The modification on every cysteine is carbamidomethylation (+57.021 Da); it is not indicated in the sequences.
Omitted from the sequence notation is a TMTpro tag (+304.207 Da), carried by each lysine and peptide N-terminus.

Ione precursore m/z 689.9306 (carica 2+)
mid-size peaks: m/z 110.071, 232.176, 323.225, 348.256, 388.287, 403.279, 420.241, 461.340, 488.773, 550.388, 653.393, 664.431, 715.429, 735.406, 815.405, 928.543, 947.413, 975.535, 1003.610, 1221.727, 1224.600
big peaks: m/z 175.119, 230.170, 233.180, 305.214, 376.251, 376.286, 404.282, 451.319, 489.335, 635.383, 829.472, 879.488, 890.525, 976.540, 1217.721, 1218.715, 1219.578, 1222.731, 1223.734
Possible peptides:
* ALPENVK | 98%
Mods: only the fixed ones
Elemental formula: C50[13C]14H109N11[15N]4O17
Precursor error: -0.8 ppm
Share of listed intensity explained: 43%
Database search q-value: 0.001
Measured neutral mass: 1377.847 Da
Assignments: 305.214 (whole tag); 348.256 (a1); 376.251 (b1); 451.319 (y1); 461.340 (a2); 489.335 (b2); 550.388 (y2); 664.431 (y3); 715.429 (b4); 829.472 (b5); 890.525 (y5); 928.543 (b6); 1003.610 (y6)

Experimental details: The biological material was derived from Homo sapiens. Proteolysis was carried out with trypsin. Tandem mass spectra were obtained on Orbitrap Exploris 480 by means of HCD fragmentation.